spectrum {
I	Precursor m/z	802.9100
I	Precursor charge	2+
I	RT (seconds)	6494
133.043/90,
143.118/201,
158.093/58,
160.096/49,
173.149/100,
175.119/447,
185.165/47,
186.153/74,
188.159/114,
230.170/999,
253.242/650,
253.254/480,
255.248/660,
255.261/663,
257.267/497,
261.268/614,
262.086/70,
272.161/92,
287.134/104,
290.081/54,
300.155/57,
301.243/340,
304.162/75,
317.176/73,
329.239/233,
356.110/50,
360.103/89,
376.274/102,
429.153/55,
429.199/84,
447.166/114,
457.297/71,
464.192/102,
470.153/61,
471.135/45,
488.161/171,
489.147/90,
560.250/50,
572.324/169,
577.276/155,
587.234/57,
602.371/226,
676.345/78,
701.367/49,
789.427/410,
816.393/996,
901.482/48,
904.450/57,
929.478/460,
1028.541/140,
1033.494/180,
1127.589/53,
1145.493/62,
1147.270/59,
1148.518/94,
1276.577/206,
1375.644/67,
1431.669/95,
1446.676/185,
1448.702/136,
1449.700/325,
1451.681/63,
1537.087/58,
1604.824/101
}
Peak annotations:
ion	m/z
y1	175.119
y2	304.162
y3	464.192
y4	577.276
y5	676.345
y6	789.427
y7	904.450
y8	1033.494
y9	1148.518
y10	1276.577
b1	329.239
b2	457.297
b3	572.324
b4	701.367
b5	816.393
b6	929.478
b7	1028.541
y1-NH3	158.093
y2-NH3	287.134
y3-NH3	447.166
y4-NH3	560.250
a1	301.243
a6	901.482
prec	1604.824
int. DED	360.103
int. QDED	488.161
imm. C(cam)	133.043
intact tag	230.170
Peptide candidates:
#1 (tmt)-VQDEDIVLC(cam)ER - almost certain, 99%
Elemental formula: C64[13C]4H114N17[15N]O24S
Calculated mass: 1603.8079 Da
Error: -1.5 ppm
Explained intensity: 49%
Bond coverage: 10 of 10
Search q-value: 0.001
Precursor neutral mass: 1603.805 Da

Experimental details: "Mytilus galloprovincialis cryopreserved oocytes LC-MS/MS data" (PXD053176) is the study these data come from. Organism: Mytilus galloprovincialis. Experimental condition: material: oocytes; multiplexed conditions: seawater control, DMSO 1.5 M, ethylene glycol 1.5 M, each cryoprotectant with flash freezing or monitored slow freezing; fraction: 1. Enzyme used for proteolysis: trypsin. Acquisition instrument: LTQ Orbitrap Elite.